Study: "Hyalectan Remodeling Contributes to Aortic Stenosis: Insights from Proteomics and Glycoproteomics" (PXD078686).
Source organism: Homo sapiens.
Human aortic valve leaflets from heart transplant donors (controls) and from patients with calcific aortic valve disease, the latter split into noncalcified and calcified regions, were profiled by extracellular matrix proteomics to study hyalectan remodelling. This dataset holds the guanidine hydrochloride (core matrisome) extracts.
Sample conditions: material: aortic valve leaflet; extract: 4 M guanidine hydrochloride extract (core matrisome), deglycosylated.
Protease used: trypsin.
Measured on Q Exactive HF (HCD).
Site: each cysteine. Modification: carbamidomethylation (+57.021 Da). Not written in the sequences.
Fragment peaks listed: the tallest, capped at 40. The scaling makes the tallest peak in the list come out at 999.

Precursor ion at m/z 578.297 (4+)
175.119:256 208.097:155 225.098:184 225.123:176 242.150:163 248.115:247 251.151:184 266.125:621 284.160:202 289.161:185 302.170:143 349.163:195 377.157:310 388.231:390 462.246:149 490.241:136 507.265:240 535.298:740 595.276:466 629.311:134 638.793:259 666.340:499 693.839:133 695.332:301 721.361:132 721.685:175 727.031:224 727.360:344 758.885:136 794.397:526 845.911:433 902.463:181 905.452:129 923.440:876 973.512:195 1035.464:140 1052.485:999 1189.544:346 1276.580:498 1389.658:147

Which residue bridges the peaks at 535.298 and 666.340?
The residue matching the gap of 131.042 is methionine (M), residue mass 131.040.

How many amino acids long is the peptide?
20 residues.

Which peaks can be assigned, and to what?
y1 +R 175.119, y2 +N 289.161, y3 +V 388.231, y4 +F 535.298, y5 +M 666.340, y6 +Q 794.397, y7 +E 923.440, y8 +E 1052.485, y9 +H 1189.544, y9^2 595.276, y10 +S 1276.580, y10^2 638.793, y11 +L 1389.658, y11^2 695.332, y14^2 +TSI 845.911, y15^2 +L 902.463, b2 +LQ 242.150, b5 +GAH 507.265, b14^2 758.885, y8-NH3 1035.464, b2-NH3 225.123, b5-NH3 490.241, b6-NH3^2 302.170, int SH 225.098, int HL 251.151, int GAH 266.125

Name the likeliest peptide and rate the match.
LQGAHLTSILSHEEQMFVNR
Reliability: very high, 99%
Not ruled out: none

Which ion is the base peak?
You are looking at y8 at m/z 1052.485, which corresponds to the last 8 residues (EEQMFVNR), charge 1+.